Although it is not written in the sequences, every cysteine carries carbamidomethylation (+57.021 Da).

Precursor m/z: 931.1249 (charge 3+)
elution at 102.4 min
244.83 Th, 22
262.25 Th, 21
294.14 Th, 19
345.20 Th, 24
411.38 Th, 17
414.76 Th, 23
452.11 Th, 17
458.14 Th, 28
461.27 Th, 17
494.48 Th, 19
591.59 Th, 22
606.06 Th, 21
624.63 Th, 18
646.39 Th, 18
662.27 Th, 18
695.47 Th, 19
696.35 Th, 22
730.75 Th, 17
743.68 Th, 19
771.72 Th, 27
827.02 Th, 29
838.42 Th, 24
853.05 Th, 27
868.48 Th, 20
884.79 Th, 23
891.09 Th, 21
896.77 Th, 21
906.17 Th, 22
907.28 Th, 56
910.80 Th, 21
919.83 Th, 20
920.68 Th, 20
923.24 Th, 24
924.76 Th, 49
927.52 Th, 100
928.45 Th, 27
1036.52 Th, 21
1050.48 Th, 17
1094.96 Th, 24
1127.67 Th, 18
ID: SDQDAEPLPWPATIGSFGNIAYSQVK (confidence 90%)
Mods: none
Chemical formula: C126H187N31O41
Monoisotopic mass: 2790.3501 Da
Cleavages seen: 6 of 25
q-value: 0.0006
Marked peaks:
* 907.28 = b17(2+)
* 827.02 = y16(2+)
* 838.42 = b8-H2O
* 919.83 = y17(2+)
* 695.47 = y6
* 646.39 = b6
* 461.27 = y4

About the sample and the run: Taxon: Methylorubrum extorquens PA1. The sample: strain: PA1; material: bacterial cells; setting: in planta (Arabidopsis thaliana phyllosphere). The enzyme used for digestion was trypsin. Instrument = Orbitrap Fusion; fragmentation = HCD. Low-resolution MS/MS; allow 0.5 m/z on fragment masses.